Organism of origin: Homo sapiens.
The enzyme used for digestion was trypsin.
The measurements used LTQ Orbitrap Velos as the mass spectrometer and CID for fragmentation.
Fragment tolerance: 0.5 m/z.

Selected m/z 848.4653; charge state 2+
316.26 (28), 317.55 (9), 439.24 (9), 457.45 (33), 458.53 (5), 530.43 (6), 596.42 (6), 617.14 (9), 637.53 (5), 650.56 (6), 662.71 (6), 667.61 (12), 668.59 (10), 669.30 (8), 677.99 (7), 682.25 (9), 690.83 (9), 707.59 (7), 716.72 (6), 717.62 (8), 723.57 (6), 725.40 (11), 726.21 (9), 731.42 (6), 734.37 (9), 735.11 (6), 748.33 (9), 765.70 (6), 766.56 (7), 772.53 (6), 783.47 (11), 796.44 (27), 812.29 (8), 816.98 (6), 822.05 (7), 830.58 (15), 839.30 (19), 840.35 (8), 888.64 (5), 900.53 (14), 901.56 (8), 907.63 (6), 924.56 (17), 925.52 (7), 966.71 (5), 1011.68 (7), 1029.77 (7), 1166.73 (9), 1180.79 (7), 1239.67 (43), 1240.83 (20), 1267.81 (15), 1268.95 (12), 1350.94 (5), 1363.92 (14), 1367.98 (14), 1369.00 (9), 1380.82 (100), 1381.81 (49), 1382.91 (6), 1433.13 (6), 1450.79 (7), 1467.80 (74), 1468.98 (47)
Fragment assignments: y3 at 316.26; b4-H2O at 439.24; b4 at 457.45; b4 iso1 at 458.53; y5 at 530.43; b6-NH3 at 650.56; b6 at 667.61; y13++ at 748.33; y7 at 772.53; b7 at 796.44; p-H2O++ at 839.30; y8 at 900.53; y8 iso1 at 901.56; b8-NH3 at 907.63; b8 at 924.56; b8 iso1 at 925.52; y9-H2O at 1011.68; b10 at 1166.73; y11 at 1239.67; y11 iso1 at 1240.83; b11 at 1267.81; b11 iso1 at 1268.95; b12 at 1380.82; b12 iso1 at 1381.81; b13-NH3 at 1450.79; b13 at 1467.80; b13 iso1 at 1468.98
Suggested sequence: SLKQPLEQNQTISPL (secure, 99%)
Precursor mass error: -2.5 ppm
Matched intensity: 67%
Bonds covered: 9 of 14
Protein: Zinc finger protein 148 (ZNF148, Q9UQR1)
Residues: 400-414
Measured neutral mass: 1694.916 Da
Cleavage: one end was not made by the enzyme
Residues whose order the peaks leave open: S1-L2, K3-Q4, P5-L6, N9-Q10, P14-L15